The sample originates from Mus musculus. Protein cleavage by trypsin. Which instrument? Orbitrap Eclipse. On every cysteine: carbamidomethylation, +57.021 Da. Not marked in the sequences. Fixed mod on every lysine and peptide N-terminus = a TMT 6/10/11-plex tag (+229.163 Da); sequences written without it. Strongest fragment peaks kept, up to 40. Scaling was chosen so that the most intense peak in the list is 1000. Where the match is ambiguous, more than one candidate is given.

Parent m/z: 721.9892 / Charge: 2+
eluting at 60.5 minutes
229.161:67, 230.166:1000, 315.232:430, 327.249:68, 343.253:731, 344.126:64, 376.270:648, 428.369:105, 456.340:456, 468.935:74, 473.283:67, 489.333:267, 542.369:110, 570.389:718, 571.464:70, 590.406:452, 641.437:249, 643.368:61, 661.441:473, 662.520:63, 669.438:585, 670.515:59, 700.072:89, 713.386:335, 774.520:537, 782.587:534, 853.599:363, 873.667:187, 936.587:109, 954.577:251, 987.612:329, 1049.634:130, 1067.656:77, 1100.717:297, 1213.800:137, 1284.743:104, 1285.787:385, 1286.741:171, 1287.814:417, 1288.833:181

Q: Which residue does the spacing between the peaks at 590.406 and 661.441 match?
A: The residue mass of alanine (A) is 71.037, which matches the gap of 71.035.

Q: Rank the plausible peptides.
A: {"LLNVLATIK": "very high, 99%"}

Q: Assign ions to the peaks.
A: y1 376.270, y3 590.406, y4 661.441, y5 774.520, y7 987.612, y8 1100.717, b1 343.253, b2 456.340, b3 570.389, b4 669.438, b6 853.599, b7 954.577, b8 1067.656, b7-H2O 936.587, a3 542.369, tag ion 230.166

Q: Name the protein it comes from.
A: Glycosaminoglycan xylosylkinase (Fam20b, Q8VCS3), residues 379 to 387.